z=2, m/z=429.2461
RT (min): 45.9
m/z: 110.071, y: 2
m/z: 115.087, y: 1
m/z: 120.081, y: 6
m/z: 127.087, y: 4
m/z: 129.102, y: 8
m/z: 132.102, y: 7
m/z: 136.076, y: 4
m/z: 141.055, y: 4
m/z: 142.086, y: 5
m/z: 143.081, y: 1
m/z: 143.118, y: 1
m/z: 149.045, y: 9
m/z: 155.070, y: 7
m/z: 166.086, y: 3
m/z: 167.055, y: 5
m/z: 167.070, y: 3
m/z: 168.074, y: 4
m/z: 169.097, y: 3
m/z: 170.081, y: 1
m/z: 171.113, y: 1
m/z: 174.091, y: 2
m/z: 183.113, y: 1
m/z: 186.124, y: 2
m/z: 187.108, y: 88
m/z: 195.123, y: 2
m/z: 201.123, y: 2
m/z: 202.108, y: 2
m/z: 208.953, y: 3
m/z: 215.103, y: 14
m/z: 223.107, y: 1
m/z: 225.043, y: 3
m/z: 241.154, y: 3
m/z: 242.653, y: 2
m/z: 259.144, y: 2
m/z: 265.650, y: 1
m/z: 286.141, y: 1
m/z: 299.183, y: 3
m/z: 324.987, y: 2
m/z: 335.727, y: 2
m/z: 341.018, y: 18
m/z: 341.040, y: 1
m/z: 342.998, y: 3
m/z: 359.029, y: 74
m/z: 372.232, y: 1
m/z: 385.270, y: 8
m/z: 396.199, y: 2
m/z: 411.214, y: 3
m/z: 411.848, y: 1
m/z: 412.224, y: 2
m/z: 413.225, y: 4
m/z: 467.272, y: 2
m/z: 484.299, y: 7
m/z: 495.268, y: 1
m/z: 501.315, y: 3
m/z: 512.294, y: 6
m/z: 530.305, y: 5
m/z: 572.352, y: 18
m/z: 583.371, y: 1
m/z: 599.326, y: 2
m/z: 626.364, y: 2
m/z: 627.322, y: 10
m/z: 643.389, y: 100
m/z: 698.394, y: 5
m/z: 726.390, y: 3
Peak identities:
internal-AA-28: 115.087
y1: 132.102
internal-AA: 143.081
internal-VA-28: 143.118
internal-VA: 171.113
a2: 187.108
b2: 215.103
b3: 286.141
internal-AAR: 299.183
internal-AARN: 413.225
b5-18: 495.268
y4: 501.315
y5: 572.352
a6: 599.326
y6-17: 626.364
b6: 627.322
y6: 643.389
a7: 698.394
b7: 726.390
Match: DVAARNVL
Estimated confidence: confident
Modified residues: none
Molecular formula: C36H64N12O12
Organism: Homo sapiens
Order not fixed by the main ion series: D1-V2, R5-N6

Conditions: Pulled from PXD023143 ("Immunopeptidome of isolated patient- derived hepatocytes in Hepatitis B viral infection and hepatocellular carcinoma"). The sample material stems from Homo sapiens. The sample: extract: HLA-I bound peptides (immunoprecipitation). Prep note: protease digestion skipped. Instrument: Orbitrap Fusion Lumos; fragmentation: HCD.